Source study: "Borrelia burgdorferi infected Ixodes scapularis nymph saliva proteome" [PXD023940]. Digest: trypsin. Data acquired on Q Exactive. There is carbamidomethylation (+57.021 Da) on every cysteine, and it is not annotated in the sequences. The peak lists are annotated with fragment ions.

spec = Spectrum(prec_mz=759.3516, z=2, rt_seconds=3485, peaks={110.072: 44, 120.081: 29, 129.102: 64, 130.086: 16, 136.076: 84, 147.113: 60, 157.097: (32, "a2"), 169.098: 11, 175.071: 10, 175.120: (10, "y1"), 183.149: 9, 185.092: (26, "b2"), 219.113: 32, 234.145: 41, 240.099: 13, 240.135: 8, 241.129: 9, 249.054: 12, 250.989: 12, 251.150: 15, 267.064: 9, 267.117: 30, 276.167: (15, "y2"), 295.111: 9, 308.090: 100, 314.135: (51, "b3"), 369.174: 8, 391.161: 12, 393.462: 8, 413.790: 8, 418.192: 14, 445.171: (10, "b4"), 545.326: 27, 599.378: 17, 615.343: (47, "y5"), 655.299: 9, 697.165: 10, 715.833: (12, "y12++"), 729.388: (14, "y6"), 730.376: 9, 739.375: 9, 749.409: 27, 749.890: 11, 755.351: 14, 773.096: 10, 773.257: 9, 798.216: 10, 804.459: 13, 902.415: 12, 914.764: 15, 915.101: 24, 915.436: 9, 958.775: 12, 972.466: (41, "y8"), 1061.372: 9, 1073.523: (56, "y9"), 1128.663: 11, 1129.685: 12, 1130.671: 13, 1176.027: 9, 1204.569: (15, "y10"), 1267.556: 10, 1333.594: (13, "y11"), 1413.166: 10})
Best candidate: SPEMTNENPLETR [0.99]
PTMs: none
Elemental formula: C61H100N18O25S
Calculated mass: 1516.6828 Da
Error: +3.9 ppm
Explained intensity: 26%
Observed mass: 1516.689 Da
Order not shown by the fragments: N6-E7, P9-E11